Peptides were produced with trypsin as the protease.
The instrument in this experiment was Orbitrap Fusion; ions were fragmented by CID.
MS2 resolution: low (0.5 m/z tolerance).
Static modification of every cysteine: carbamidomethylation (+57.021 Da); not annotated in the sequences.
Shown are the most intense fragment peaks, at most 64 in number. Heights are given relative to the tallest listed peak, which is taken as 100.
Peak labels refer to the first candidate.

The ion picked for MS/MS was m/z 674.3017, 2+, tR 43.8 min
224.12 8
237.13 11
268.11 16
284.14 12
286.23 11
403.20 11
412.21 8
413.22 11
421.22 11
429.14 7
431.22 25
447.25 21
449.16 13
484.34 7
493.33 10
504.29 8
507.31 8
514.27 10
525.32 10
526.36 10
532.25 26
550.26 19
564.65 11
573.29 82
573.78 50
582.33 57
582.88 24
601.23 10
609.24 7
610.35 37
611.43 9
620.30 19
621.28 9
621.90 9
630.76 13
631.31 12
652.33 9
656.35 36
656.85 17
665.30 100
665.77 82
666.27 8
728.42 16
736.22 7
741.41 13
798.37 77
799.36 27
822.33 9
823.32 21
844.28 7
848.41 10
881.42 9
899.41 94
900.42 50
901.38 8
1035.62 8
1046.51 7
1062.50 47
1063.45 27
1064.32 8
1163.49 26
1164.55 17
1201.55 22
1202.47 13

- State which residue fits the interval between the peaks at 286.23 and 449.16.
  With a residue mass of 163.06, tyrosine (Y) matches the gap of 162.93.

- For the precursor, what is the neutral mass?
  M = (m/z − 1.00728) × 2 = 1346.589 Da.

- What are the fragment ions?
  * 284.14 = y2
* 447.25 = y3
* 610.35 = y4
* 741.41 = y5
* 798.37 = y6
* 899.41 = y7
* 1062.50 = y8
* 1163.49 = y9
* 582.33 = y9^2
* 630.76 = y10^2
* 286.23 = b3
* 449.16 = b4
* 550.26 = b5
* 1201.55 = b10
* 601.23 = b10^2
* 429.14 = y3-H2O
* 881.42 = y7-H2O
* 573.29 = y9-H2O^2
* 268.11 = b3-H2O
* 431.22 = b4-H2O
* 532.25 = b5-H2O
* 1046.51 = b9-H2O
* 421.22 = a4
* 665.30 = precursor-H2O^2
* 611.43 = y4 iso1
* 799.36 = y6 iso1
* 900.42 = y7 iso1
* 1063.45 = y8 iso1
* 1164.55 = y9 iso1
* 1202.47 = b10 iso1

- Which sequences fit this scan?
  SPTYTGMYYHK
Reliability: 99%